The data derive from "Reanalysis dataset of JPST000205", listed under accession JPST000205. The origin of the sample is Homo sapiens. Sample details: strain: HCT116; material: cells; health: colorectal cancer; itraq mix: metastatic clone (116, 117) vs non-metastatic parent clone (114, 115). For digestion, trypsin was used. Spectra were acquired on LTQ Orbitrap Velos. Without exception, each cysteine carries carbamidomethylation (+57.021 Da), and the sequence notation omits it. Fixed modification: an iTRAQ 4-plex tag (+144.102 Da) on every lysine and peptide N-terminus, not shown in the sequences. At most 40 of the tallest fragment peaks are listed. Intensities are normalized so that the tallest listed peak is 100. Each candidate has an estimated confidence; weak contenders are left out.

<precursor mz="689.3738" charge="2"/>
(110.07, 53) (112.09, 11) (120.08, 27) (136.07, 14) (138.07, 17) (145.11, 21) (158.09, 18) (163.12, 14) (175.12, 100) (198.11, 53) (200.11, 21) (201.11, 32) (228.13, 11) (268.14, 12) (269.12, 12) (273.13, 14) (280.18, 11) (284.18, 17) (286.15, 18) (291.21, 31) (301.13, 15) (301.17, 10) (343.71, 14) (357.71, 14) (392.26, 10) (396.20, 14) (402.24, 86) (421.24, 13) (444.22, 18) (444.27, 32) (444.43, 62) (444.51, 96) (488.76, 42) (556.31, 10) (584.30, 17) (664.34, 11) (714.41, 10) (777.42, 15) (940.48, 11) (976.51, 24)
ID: RHYLFDVQR
Assignment confidence: near certain, 99%
Mods: only the fixed ones; Formula: C60[13C]3H96N19[15N]O15; Calculated mass: 1376.7435 Da; Matched intensity: 53%; Cleavages seen: 5 of 8; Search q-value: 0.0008; Source protein: ATP synthase peripheral stalk subunit b, mitochondrial (ATP5PB, P24539); Location: 163-171; Taxon: Homo sapiens; Observed mass: 1376.733 Da
Ions assigned:
(110.07, 53)(imm(H)) (112.09, 11)(imm(R-NH3)) (120.08, 27)(imm(F)) (136.07, 14)(imm(Y)) (138.07, 17)(unknown) (145.11, 21)(cleaved tag) (158.09, 18)(y1-NH3) (163.12, 14)(unknown) (175.12, 100)(y1) (198.11, 53)(unknown) (200.11, 21)(unknown) (201.11, 32)(unknown) (228.13, 11)(VQ internal) (268.14, 12)(unknown) (269.12, 12)(unknown) (273.13, 14)(HY-CO internal) (280.18, 11)(unknown) (284.18, 17)(unknown) (286.15, 18)(y2-NH3) (291.21, 31)(unknown) (301.13, 15)(HY internal) (301.17, 10)(unknown) (343.71, 14)(unknown) (357.71, 14)(b4++) (392.26, 10)(unknown) (396.20, 14)(unknown) (402.24, 86)(y3) (421.24, 13)(b2-NH3) (444.22, 18)(unknown) (444.27, 32)(unknown) (444.43, 62)(unknown) (444.51, 96)(unknown) (488.76, 42)(b6++) (556.31, 10)(unknown) (584.30, 17)(b3-NH3) (664.34, 11)(y5) (714.41, 10)(b4) (777.42, 15)(y6) (940.48, 11)(y7) (976.51, 24)(b6)